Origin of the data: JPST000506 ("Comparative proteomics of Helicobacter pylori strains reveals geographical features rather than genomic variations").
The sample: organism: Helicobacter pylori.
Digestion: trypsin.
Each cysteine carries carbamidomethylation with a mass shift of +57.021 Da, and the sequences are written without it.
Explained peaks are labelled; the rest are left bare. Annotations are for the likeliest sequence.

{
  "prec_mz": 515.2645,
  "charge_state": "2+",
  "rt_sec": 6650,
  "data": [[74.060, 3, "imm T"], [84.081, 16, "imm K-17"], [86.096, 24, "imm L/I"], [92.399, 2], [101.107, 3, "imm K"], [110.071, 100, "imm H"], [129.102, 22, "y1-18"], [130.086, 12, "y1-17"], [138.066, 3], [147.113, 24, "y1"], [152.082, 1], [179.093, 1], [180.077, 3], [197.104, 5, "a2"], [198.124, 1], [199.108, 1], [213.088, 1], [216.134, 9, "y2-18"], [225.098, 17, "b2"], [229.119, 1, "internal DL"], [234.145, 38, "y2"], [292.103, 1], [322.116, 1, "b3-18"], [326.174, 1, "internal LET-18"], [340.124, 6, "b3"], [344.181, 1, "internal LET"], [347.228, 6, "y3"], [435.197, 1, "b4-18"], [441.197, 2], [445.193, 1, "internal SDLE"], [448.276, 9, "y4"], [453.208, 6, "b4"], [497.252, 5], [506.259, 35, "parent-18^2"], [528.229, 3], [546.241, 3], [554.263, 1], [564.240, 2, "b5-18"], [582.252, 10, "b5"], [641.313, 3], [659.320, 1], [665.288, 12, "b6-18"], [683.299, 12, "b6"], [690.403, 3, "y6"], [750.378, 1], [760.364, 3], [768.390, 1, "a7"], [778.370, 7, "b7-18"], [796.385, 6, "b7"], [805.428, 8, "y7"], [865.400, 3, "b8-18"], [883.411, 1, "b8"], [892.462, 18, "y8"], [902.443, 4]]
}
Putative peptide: HSDLETLSK - 99%
Molecular formula: C43H72N12O17
Monoisotopic mass: 1028.5138 Da
Precursor mass error: +0.6 ppm
Bonds covered: 8 of 8
Precursor neutral mass: 1028.514 Da
Stretches of unproven order: none